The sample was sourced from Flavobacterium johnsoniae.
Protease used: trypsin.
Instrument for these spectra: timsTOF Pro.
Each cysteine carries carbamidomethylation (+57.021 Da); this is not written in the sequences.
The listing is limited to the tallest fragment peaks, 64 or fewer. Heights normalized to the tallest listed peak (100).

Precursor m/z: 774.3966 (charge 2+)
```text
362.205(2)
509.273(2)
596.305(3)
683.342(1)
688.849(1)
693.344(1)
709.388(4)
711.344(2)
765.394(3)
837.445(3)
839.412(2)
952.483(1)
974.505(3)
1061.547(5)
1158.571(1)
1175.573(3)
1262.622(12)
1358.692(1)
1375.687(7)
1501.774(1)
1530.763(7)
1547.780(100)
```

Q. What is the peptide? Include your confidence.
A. TAISNSHQLSFSGAK
How sure: confident
Alternative assignments: n/a

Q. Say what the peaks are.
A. 1547.780 [precursor], 1262.622 [y12], 1375.687 [y13], 1061.547 [y10], 709.388 [y7], 837.445 [y8], 596.305 [y6], 1175.573 [y11], 974.505 [y9], 765.394 [precursor-H2O^2+], 711.344 [b7], 362.205 [y4], 839.412 [b8], 509.273 [y5], 1358.692 [y13-NH3], 952.483 [b9], 1158.571 [y11-NH3], 693.344 [b7-H2O]

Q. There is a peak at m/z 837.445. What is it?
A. It is y8 at m/z 837.445: the last 8 residues (QLSFSGAK), charge 1+.

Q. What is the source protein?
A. SusC/RagA family protein (BKM63_00795, A0A1J7BYS0), residues 338 to 352; number of other genes with the same peptide: 1.

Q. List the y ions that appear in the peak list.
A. y4, y5, y6, y7, y8, y9, y10, y11, y12 and y13.

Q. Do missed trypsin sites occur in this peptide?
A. None were missed.